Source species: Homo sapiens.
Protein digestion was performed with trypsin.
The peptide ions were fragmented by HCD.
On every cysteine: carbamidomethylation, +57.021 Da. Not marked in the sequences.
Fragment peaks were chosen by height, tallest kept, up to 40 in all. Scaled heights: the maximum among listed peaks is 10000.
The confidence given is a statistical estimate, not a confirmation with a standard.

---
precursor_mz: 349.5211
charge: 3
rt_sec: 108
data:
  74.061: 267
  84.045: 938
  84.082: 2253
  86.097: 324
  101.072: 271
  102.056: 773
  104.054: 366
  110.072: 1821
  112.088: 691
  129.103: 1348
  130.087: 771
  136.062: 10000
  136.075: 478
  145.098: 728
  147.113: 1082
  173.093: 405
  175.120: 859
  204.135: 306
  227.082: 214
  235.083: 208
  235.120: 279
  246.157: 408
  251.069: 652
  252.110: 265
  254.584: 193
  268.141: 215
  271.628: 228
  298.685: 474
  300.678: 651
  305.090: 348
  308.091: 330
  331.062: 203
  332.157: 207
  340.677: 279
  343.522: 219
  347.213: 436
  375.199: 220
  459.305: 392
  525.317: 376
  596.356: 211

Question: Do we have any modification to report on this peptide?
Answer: No, there is none to report.

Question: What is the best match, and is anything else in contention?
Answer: ESHPHGVKR
Reliability: very high, 99%

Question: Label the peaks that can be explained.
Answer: 84.045 is imm. E-H2O, 84.082 is imm. K-NH3, 102.056 is a1, 110.072 is imm. H, 112.088 is imm. R-NH3, 175.120 is y1, 298.685 is y5²⁺, 343.522 is prec-H2O³⁺, 347.213 is y6²⁺, 459.305 is y4

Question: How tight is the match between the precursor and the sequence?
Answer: A theoretical m/z of 349.5212 puts the error at -0.2 ppm.